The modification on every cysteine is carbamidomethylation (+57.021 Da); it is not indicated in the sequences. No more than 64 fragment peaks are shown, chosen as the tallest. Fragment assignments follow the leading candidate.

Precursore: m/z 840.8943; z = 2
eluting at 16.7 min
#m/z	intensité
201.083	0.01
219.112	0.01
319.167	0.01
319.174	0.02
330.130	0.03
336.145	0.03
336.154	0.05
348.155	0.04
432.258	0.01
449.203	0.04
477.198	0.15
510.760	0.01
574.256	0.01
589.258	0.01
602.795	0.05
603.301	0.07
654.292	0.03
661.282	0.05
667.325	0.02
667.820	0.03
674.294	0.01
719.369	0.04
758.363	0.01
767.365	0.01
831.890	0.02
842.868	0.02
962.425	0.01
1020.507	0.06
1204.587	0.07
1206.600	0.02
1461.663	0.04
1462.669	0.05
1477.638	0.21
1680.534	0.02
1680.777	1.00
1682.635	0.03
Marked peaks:
m/z 219.112: b2
m/z 319.174: y3
m/z 330.130: int. AEE
m/z 348.155: b3
m/z 432.258: y4
m/z 449.203: a4
m/z 477.198: b4
m/z 510.760: y10^2
m/z 574.256: b5
m/z 589.258: int. PGFSAE
m/z 602.795: y12^2
m/z 603.301: y12^2 M+1
m/z 661.282: b6
m/z 667.325: y13^2
m/z 667.820: y13^2 M+1
m/z 719.369: y7
m/z 758.363: y15-H2O^2
m/z 767.365: y15^2
m/z 831.890: precursor-H2O^2
m/z 962.425: b9
m/z 1020.507: y10
m/z 1204.587: y12
m/z 1462.669: y14
m/z 1680.777: precursor
Candidates, best first: {"FAEEPSPGFSAELSGR": "confident"}
Modified residues: none
Molecular formula: C74H109N19O26
Mass error: -3.0 ppm
Matched intensity: 78%
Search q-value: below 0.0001
Organism: Akkermansia muciniphila
Measured neutral mass: 1679.774 Da

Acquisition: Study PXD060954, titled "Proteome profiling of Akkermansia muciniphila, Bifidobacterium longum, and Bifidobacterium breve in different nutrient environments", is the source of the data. Derived from Akkermansia muciniphila ATCC BAA-835. Recorded for this sample: strain: ATCC BAA-835; treatment: monoculture; medium: BHI base medium; material: cell pellet; time: 24 h. Protein digestion was performed with trypsin. Instrument: timsTOF Pro.